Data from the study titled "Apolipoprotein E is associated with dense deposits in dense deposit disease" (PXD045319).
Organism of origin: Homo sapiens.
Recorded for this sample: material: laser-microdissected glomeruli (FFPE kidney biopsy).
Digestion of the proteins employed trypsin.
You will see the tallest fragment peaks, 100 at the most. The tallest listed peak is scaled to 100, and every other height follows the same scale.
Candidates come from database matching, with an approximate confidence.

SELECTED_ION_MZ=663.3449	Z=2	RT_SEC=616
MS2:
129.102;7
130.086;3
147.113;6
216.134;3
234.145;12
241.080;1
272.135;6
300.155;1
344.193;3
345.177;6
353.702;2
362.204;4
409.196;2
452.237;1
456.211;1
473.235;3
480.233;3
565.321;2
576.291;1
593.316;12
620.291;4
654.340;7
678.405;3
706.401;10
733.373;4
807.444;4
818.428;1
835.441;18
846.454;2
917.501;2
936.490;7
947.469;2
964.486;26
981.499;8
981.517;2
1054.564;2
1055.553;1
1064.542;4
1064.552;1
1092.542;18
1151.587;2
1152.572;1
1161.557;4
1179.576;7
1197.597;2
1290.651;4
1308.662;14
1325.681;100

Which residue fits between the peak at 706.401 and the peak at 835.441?
Taking the difference yields 129.040, in agreement with glutamate (E), residue mass 129.043.

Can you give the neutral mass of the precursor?
The expression (m/z − 1.00728) × 2 evaluates to 1324.675 Da.

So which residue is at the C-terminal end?
That is lysine (K).

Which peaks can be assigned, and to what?
147.113 = y1+; 234.145 = y2+; 362.204 = y3+; 620.291 = y5+; 733.373 = y6+; 846.454 = y7+; 917.501 = y8+; 1054.564 = y9+; 272.135 = b2+; 409.196 = b3+; 480.233 = b4+; 593.316 = b5+; 706.401 = b6+; 353.702 = b6++; 835.441 = b7+; 964.486 = b8+; 1092.542 = b9+; 1179.576 = b10+; 129.102 = y1-H2O+; 130.086 = y1-NH3+; 216.134 = y2-H2O+; 344.193 = y3-H2O+; 345.177 = y3-NH3+; 473.235 = y4-H2O+; 576.291 = b5-NH3+; 947.469 = b8-NH3+; 1161.557 = b10-H2O+; 452.237 = a4+; 565.321 = a5+; 678.405 = a6+; 807.444 = a7+; 936.490 = a8+; 1064.552 = a9+; 1151.587 = a10+; 654.340 = prec-H2O++; 1325.681 = prec+

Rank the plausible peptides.
RDHALLEEQSK (prob. 0.99)

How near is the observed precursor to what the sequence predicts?
The expected m/z is 663.3440, making the error +1.3 ppm.

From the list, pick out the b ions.
b2, b3, b4, b5, b6, b7, b8, b9 and b10.